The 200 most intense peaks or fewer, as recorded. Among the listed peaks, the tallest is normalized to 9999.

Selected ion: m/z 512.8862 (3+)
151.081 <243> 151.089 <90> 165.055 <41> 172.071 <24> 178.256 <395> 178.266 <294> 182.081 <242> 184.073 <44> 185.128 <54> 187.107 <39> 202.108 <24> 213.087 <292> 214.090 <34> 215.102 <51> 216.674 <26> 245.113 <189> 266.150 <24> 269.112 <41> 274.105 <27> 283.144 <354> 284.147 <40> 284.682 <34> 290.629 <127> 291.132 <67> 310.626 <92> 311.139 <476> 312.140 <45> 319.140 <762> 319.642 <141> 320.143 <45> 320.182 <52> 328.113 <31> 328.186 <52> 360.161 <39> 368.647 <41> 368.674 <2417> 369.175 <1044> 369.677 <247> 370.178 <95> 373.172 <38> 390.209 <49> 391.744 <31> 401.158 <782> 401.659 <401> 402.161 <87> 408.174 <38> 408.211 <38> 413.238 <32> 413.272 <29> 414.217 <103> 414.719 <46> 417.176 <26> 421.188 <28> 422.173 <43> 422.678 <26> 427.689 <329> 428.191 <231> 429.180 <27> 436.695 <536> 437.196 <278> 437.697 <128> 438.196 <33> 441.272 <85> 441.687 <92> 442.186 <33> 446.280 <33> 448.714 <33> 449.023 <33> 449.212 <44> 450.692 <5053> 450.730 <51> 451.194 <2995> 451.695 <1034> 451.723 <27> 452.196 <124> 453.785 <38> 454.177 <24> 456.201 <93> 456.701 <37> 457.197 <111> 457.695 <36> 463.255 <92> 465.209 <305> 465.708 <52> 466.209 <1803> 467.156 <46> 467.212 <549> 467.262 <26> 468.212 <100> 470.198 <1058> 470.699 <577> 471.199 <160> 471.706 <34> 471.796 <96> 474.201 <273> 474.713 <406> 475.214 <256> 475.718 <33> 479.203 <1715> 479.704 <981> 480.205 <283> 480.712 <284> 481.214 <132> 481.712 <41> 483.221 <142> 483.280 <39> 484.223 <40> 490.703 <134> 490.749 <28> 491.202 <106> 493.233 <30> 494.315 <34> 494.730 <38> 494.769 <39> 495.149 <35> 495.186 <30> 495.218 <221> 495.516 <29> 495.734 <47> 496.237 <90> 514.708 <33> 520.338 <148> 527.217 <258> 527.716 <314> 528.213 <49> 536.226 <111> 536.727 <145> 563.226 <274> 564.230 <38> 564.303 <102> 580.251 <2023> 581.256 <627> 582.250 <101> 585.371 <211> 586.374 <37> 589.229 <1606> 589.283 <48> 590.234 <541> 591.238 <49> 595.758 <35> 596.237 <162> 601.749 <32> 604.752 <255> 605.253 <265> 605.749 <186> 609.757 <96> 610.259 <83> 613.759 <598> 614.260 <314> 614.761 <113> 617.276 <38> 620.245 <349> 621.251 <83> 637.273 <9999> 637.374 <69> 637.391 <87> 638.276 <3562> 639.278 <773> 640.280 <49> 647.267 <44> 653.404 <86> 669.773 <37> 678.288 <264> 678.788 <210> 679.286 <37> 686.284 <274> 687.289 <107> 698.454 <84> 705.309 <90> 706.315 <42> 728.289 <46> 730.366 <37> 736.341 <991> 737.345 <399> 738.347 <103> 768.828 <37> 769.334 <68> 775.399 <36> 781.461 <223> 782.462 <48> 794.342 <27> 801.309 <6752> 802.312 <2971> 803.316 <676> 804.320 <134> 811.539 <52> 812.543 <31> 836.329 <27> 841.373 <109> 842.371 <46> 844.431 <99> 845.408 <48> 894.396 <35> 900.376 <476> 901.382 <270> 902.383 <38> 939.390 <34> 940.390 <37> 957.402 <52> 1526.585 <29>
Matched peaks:
172.071: GN internal
182.081: y1+
187.107: DV-CO internal
213.087: DP internal
214.090: DP internal 13C
215.102: DV internal
283.144: a2+
284.147: a2+ 13C
290.629: y4++
291.132: y4++ 13C
310.626: y5-NH3++
311.139: b2+
312.140: b2+ 13C
319.140: y2+
320.143: y2+ 13C
328.113: DPD internal
360.161: y6-NH3++
368.674: y6++
369.175: PDVG internal
370.178: PDVG internal 13C
456.201: GNFH internal
466.209: y3+
467.212: y3+ 13C
468.212: y3+ 13C2
474.201: b3+
474.713: y8++
475.214: y8++ 13C
475.718: y8++ 13C2
483.221: PDVGN internal
484.223: PDVGN internal 13C
563.226: y4-NH3+
564.230: y4-NH3+ 13C
580.251: y4+
581.256: y4+ 13C
589.229: b4+
590.234: b4+ 13C
591.238: b4+ 13C2
604.752: y10-H2O++
605.253: y10-H2O++ 13C
605.749: y10-H2O++ 13C2
613.759: y10++
614.260: y10++ 13C
614.761: y10++ 13C2
620.245: y5-NH3+
621.251: y5-NH3+ 13C
637.273: y5+
638.276: y5+ 13C
639.278: y5+ 13C2
640.280: y5+ 13C3
669.773: b11-NH3++
678.288: b11++
678.788: b11++ 13C
679.286: b11++ 13C2
686.284: b5+
687.289: b5+ 13C
736.341: y6+
737.345: y6+ 13C
738.347: y6+ 13C2
768.828: prec++
769.334: prec++ 13C
801.309: b6+
802.312: b6+ 13C
803.316: b6+ 13C2
804.320: b6+ 13C3
900.376: b7+
901.382: b7+ 13C
902.383: b7+ 13C2
939.390: b8-H2O+
940.390: b8-H2O+ 13C
957.402: b8+
ID: YFYDPDVGNFHY
Certainty: almost certain, 99%
Next best: none
Modifications: none | Elemental formula: C75H89N15O21 | Theoretical neutral mass: 1535.6357 Da | Precursor mass error: +0.7 ppm | Intensity explained: 64% | Backbone bonds with an ion: 10 of 11 | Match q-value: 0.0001 | Protein: Histone deacetylase 3 (HDAC3, O15379) | Measured neutral mass: 1535.637 Da

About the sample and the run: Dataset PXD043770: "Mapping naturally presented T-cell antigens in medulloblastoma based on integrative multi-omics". The sample under study is from Homo sapiens. Sample details: material: brain tumor tissue; clinical group: medulloblastoma; extract: HLA class I immunoprecipitation (W6/32). There was no protease digestion in this experiment. Fragmentation by CID; spectra measured on Orbitrap Fusion Lumos.